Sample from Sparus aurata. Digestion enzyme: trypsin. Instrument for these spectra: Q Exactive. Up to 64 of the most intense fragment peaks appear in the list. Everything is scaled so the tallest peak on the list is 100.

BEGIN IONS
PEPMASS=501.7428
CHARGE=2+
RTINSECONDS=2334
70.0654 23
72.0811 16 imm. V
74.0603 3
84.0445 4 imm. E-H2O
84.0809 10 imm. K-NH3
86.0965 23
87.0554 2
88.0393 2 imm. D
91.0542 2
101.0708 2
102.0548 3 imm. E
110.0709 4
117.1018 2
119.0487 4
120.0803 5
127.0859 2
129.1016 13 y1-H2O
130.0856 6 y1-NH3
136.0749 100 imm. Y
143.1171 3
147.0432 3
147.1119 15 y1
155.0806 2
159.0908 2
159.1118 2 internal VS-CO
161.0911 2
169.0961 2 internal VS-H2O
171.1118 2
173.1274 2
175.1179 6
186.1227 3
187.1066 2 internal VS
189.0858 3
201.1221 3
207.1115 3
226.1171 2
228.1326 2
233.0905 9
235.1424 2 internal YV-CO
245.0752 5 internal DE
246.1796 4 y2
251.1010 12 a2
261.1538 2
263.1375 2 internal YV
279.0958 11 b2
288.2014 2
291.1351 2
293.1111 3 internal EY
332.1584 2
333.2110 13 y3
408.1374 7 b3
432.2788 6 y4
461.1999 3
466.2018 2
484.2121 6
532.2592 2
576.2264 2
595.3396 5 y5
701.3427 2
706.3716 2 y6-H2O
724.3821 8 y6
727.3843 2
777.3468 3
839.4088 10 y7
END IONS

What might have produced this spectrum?
1. YDEYVSVK: high

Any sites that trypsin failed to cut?
Zero.

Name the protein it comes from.
Programmed cell death 6-interacting protein (pdcd6ip, A0A671U1Q6), residues 290 to 297.